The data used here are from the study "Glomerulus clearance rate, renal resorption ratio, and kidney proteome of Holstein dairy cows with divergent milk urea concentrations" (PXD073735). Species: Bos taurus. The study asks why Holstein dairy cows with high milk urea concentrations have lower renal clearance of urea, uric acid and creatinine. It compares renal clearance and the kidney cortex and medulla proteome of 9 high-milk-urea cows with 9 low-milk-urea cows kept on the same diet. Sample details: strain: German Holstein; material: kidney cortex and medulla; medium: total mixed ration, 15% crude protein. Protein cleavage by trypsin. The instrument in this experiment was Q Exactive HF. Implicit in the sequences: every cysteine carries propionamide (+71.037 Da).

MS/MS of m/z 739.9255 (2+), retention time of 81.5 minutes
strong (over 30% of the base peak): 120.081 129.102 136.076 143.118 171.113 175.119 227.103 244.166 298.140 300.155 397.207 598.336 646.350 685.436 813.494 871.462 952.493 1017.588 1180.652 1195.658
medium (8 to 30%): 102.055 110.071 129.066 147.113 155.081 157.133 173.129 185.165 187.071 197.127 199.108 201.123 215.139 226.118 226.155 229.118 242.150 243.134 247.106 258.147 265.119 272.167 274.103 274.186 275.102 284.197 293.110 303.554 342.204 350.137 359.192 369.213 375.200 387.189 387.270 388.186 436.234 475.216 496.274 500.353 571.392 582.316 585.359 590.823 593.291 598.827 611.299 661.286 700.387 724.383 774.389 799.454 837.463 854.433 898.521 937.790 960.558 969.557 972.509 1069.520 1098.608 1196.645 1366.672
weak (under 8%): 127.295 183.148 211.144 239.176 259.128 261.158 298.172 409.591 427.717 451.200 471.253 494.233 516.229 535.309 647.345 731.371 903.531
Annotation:
| m/z | ion |
|---|---|
| 147.113 | y1 +K |
| 244.166 | y2 +P |
| 359.192 | y3 +D |
| 585.359 | y5 +IL |
| 700.387 | y6 +D |
| 799.454 | y7 +V |
| 898.521 | y8 +V |
| 969.557 | y9 +A |
| 1098.608 | y10 +E |
| 1195.658 | y11 +P |
| 598.336 | y11^2 |
| 171.113 | b2 +AV |
| 284.197 | b3 +I |
| 129.102 | y1-H2O |
| 226.155 | y2-H2O |
| 143.118 | a2 |
| 298.140 | int. PEA |
| 342.204 | int. DIL |
| 397.207 | int. PEAV |
| 496.274 | int. PEAVV |
| 611.299 | int. PEAVVD |
| 102.055 | imm E |
Ranked matches:
- AVIPEAVVDILDPK (prob. 0.99)
Mods: none | Formula: C68H115N15O21 | Theoretical neutral mass: 1477.8392 Da | Backbone bonds with an ion: 11 of 13 | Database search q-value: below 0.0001 | Source protein: type I protein arginine methyltransferase (PRMT3, A0AAA9TBQ5) | Location: 393-406 | Precursor neutral mass: 1477.836 Da
Probably co-isolated: LGEYGFQNALIVR (2+), giving y1 175.119, y2 274.186, b3 300.155, y3 387.270, y4 500.353, y5 571.392, y6 685.436, y7 813.494, y8 960.558, y9 1017.588, y10 1180.652